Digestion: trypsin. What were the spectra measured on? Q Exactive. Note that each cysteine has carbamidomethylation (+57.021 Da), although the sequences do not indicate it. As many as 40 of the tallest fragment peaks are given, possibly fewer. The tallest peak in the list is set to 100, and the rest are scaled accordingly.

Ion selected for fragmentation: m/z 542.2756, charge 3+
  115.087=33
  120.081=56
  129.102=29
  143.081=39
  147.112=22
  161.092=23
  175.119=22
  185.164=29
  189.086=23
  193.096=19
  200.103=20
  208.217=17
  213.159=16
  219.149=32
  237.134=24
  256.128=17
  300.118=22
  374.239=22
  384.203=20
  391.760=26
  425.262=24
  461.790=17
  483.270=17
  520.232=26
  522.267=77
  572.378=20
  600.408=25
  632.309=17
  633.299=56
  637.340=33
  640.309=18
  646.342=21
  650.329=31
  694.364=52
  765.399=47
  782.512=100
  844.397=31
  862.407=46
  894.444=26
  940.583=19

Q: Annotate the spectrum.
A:
y1 +K	147.112
y5	522.267
y6 +Q	650.329
y11^2	640.309
b4	483.270
b5 +Y	646.342
b7 +SE	862.407
y1-H2O	129.102
y6-NH3	633.299
b7-H2O	844.397
a2	219.149
internal FVH	384.203
F immonium	120.081

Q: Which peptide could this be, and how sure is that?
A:
#1 VFVHYSEIQGNGFK - 99%

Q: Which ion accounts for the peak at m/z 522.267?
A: The signal at m/z 522.267 corresponds to y5, namely the last 5 residues (GNGFK), charge 1+.